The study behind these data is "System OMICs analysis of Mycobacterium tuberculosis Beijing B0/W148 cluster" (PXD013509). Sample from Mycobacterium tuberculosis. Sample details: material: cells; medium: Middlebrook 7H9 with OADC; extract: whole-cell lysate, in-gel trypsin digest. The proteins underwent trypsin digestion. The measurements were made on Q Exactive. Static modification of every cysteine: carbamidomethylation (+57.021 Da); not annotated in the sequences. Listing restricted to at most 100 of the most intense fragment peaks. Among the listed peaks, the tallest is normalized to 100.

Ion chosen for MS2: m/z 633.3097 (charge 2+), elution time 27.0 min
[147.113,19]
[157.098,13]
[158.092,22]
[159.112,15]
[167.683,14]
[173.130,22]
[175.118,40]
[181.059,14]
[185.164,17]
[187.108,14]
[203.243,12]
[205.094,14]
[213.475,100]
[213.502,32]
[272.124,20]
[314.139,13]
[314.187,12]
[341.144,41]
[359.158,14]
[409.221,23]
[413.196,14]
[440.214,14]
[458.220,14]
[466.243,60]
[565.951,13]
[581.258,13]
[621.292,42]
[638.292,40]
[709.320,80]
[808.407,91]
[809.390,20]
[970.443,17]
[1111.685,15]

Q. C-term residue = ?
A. Arginine, written R.

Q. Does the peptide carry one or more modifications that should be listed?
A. No, there is none to report.

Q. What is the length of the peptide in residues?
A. 13 residues in total.

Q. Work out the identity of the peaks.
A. y8 at 808.407, y7 at 709.320, y4 at 466.243, b4-H2O at 341.144, y6 at 638.292, y1 at 175.118, y1-NH3 at 158.092, b3 at 272.124, SV-CO internal at 159.112, b5 at 458.220, b5-H2O at 440.214, b4 at 359.158, SV internal at 187.108, y5 at 581.258, b2 at 157.098

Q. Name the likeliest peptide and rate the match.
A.
1. VGDSVVAGDAYGR 0.99

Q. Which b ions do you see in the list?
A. b2, b3, b4 and b5.

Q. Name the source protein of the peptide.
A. Translation initiation factor IF-2 (infB, P9WKK1), residues 605 to 617.

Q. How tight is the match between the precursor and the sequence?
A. Theory gives m/z 633.3097; the error is then +0.1 ppm.

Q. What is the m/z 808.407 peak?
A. Identity of m/z 808.407: y8 - the last 8 residues (VAGDAYGR), charge 1+.